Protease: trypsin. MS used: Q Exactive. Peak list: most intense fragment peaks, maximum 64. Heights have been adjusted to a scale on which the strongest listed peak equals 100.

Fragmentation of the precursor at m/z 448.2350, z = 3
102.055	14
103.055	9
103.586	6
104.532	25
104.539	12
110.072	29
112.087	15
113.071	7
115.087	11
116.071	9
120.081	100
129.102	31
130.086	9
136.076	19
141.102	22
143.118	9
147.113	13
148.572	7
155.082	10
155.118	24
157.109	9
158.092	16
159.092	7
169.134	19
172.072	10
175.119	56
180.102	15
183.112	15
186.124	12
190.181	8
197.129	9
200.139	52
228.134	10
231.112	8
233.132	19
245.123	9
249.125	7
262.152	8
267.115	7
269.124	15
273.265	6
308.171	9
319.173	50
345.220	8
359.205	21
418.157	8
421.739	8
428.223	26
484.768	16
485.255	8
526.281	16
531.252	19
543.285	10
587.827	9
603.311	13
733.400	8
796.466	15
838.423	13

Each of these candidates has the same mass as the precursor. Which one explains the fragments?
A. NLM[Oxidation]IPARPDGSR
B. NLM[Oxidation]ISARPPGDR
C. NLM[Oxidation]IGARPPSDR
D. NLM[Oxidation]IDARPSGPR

Candidate A. Tally of matched b and y ions: 7 for A, 4 for B, 4 for C and 4 for D.

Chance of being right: 0.99
Interpreted peaks: 112.09 -> immonium R-17 | 157.11 -> y1-18 | 158.09 -> y1-17 | 175.12 -> y1 | 200.14 -> a2 | 228.13 -> b2 | 245.12 -> y2-17 | 262.15 -> y2 | 319.17 -> y3 | 428.22 -> y8^2 | 484.77 -> y9^2 | 531.25 -> y5 | 838.42 -> y8-17